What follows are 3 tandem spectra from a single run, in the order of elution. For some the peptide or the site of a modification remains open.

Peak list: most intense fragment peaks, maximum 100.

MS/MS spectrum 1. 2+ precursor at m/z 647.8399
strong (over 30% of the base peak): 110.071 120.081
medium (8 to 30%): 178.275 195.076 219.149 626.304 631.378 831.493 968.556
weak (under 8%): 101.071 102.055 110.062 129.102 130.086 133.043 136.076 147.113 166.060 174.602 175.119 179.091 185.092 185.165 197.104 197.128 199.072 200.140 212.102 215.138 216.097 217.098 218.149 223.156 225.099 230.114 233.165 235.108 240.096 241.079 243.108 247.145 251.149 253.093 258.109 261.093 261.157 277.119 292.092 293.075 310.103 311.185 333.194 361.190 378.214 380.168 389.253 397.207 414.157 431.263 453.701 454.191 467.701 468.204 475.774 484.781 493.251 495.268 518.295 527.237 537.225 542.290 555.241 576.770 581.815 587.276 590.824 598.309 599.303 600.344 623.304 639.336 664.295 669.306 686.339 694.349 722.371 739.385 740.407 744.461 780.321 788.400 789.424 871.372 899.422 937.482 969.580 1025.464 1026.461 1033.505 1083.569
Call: NPDHSIIETLR
Assignment confidence: 0.99
Intensity explained: 38%
From protein: Heat shock protein HSP 90-alpha (HSP90AA1, P07900)
Assignments:
- 175.119: y1 +R
- 389.253: y3 +TL
- 518.295: y4 +E
- 631.378: y5 +I
- 744.461: y6 +I
- 831.493: y7 +S
- 968.556: y8 +H
- 484.781: y8++
- 1083.569: y9 +D
- 542.290: y9++
- 590.824: y10++ +P
- 212.102: b2 +NP
- 664.295: b6
- 475.774: y8-H2O++
- 581.815: y10-H2O++
- 195.076: b2-NH3
- 310.103: b3-NH3
- 639.336: precursor-NH3++
- 102.055: imm E
- 110.071: imm H

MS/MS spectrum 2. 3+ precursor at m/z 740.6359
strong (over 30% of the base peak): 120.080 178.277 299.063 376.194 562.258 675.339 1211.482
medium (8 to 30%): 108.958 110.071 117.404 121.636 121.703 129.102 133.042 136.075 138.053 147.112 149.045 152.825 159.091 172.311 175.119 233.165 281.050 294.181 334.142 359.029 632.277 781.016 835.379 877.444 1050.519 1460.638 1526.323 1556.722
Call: PYQGWM[Oxidation]MVDC[Carbamidomethyl]TC[Carbamidomethyl]LGEGSGR
Assignment confidence: 0.45
Other contenders: PYQGWMM[Oxidation]VDC[Carbamidomethyl]TC[Carbamidomethyl]LGEGSGR (confidence 0.40)
From protein: Fibronectin (FN1, P02751)
Assignments (first sequence):
- 175.119: y1 +R
- 376.194: y4 +GSG
- 562.258: y6 +GE
- 675.339: y7 +L
- 835.379: y8 +C[Carbamidomethyl]
- 1211.482: y11 +DC[Carbamidomethyl]T
- 632.277: b5
- 133.042: imm C(cam)
- 136.075: imm Y
- 159.091: imm W

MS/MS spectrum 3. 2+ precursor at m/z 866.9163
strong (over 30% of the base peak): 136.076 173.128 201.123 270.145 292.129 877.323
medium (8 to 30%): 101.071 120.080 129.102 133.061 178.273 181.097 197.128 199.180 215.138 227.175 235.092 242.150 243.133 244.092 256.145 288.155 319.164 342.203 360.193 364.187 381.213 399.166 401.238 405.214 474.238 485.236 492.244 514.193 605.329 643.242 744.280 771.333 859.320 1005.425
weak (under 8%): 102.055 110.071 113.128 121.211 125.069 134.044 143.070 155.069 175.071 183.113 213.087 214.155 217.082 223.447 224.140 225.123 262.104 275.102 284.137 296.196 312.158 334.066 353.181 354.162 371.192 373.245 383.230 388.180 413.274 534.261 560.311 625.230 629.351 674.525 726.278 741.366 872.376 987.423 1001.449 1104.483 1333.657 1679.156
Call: SSILLDVKPWDDETD
Assignment confidence: 0.99
Intensity explained: 31%
Assignments:
- 134.044: y1 +D
- 235.092: y2 +T
- 877.323: y7
- 1005.425: y8 +K
- 1104.483: y9 +V
- 175.071: b2 +SS
- 288.155: b3 +I
- 401.238: b4 +L
- 629.351: b6 +LD
- 217.082: y2-H2O
- 859.320: y7-H2O
- 270.145: b3-H2O
- 383.230: b4-H2O
- 741.366: b13-NH3++
- 373.245: a4
- 342.203: int LLD
- 399.166: int PWD
- 514.193: int PWDD
- 744.280: int PWDDET
- 102.055: imm E

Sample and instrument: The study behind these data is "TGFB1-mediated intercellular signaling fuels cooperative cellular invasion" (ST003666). The sample originates from Homo sapiens. Sample conditions: material: conditioned medium; strain: leader subpopulation. Protease: trypsin. The spectra come from Thermo Orbitrap Fusion Lumos Tribrid, and fragmentation was by HCD.